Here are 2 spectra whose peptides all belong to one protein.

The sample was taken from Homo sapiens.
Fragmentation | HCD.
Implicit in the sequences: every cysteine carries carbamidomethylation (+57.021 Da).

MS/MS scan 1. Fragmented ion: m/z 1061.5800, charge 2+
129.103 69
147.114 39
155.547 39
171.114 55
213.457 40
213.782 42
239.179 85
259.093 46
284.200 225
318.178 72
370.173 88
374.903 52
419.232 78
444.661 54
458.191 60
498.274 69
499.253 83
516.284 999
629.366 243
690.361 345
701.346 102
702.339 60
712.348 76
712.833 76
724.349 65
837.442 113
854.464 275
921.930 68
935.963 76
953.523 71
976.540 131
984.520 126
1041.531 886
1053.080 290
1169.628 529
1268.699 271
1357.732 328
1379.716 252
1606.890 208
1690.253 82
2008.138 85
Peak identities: y1 +K = 147.114, y3 +GN = 318.178, y4 +T = 419.232, y5 +P = 516.284, y6 +L = 629.366, y9 +PEE = 984.520, y10 +G = 1041.531, y11 +K = 1169.628, y12 +V = 1268.699, y18^2 = 976.540, b2 +VA = 171.114, b3 +I = 284.200, b8 = 854.464, b9 +V = 953.523, b15 = 1606.890, y1-H2O = 129.103, y5-H2O = 498.274, y5-NH3 = 499.253, b7-NH3 = 724.349, b8-NH3 = 837.442, precursor-NH3^2 = 1053.080, int(EE) = 259.093, int(PTGN) = 370.173, int(LDDN) = 458.191
Putative peptide: VAILDDNLVKGPEELPTGNK
Conf.: very strong
Next best: -

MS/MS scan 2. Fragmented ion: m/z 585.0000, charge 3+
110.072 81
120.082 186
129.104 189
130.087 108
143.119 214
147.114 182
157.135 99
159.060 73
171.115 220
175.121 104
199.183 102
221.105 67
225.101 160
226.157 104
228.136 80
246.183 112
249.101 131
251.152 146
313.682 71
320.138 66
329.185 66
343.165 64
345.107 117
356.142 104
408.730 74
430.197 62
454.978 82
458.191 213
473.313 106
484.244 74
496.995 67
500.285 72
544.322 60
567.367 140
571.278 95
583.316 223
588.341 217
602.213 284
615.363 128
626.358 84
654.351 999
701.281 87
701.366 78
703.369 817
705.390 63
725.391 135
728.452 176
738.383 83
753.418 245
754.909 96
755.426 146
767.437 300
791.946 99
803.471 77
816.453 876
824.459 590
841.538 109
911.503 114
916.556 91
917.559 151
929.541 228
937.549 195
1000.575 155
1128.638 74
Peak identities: y1 +K = 147.114, y2 +V = 246.183, y4 +NL = 473.313, y5 +D = 588.341, y6 +D = 703.369, y7 +L = 816.453, y7^2 = 408.730, y8 +I = 929.541, y9 +A = 1000.575, y14^2 = 791.946, b2 +VA = 171.115, b6 = 654.351, b7 +V = 753.418, b8 +A = 824.459, b9 +I = 937.549, y1-H2O = 129.104, y1-NH3 = 130.087, a2 = 143.119, a6 = 626.358, int(PK) = 226.157, int(NL) = 228.136, int(DNL) = 343.165, int(DDN) = 345.107, int(LDDN) = 458.191, int(PKEE) = 484.244, int(PKEEV) = 583.316
Putative peptide: VAPKEEVAILDDNLVK
Conf.: very strong
Next best: -

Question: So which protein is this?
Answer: Sodium/iodide cotransporter (SLC5A5, Q92911).

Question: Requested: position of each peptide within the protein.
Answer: VAPKEEVAILDDNLVK (574-589), VAILDDNLVKGPEELPTGNK (580-599).

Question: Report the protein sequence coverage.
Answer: 26 of 643 residues, which is 4%.